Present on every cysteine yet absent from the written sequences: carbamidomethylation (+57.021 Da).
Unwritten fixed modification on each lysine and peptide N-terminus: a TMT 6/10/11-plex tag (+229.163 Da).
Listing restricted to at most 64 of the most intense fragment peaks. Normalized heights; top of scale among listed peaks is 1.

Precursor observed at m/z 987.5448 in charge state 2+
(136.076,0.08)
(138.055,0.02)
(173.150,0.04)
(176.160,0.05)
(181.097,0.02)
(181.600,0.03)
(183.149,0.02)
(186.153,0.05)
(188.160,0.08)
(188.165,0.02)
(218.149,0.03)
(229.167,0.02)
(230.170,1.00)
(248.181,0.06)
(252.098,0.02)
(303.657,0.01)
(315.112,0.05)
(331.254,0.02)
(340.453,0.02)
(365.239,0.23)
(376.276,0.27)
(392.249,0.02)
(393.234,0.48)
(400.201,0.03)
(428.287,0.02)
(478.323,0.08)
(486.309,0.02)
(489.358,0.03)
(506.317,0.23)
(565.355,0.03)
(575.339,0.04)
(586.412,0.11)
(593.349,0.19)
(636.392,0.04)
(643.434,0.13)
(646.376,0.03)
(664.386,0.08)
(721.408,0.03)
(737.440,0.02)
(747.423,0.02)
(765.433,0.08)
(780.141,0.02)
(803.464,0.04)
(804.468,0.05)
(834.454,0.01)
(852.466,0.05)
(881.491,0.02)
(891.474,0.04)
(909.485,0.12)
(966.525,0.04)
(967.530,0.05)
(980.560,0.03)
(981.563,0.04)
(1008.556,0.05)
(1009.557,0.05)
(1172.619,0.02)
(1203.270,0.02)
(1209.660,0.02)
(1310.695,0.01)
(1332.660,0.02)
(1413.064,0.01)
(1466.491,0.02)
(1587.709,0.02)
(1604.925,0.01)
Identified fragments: {"376.28": "y1 +K", "489.36": "y2 +L", "586.41": "y3 +P", "643.43": "y4 +G", "803.46": "y5 +C", "966.53": "y6 +Y", "1209.66": "y9 +SGV", "1310.70": "y10 +T", "393.23": "b1 +Y", "506.32": "b2 +L", "593.35": "b3 +S", "664.39": "b4 +A", "765.43": "b5 +T", "852.47": "b6 +S", "909.49": "b7 +G", "1008.56": "b8 +V", "575.34": "b3-18", "646.38": "b4-18", "747.42": "b5-18", "834.45": "b6-18", "891.47": "b7-18", "365.24": "a1", "478.32": "a2", "565.36": "a3", "636.39": "a4", "737.44": "a5", "881.49": "a7", "980.56": "a8", "315.11": "int CGP", "136.08": "imm(Y)", "230.17": "whole tag", "967.53": "y6 M+1", "1009.56": "b8 M+1"}
Possible peptides:
1) YLSATSGVYCGPLK | high, 99%
Modified residues: only the fixed ones
Chemical formula: C84[13C]8H146N18[15N]2O25S
Backbone bonds with an ion: 13 of 13
Protein match: ATP-dependent RNA helicase SUPV3L1, mitochondrial (Supv3l1, Q5EBA1)
Location: 221-234
Species: Rattus norvegicus
Residues the ladder does not order: none

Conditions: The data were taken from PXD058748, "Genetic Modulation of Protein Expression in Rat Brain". The sample derives from Rattus norvegicus. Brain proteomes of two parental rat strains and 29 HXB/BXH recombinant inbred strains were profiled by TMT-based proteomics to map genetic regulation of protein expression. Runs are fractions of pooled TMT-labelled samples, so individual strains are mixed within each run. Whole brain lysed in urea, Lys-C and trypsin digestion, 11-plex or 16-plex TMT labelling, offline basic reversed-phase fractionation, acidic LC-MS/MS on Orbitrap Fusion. The sample: material: whole brain. The protein sample was treated with trypsin for digestion. For these measurements the instrument was Orbitrap Fusion and fragmentation was done by HCD.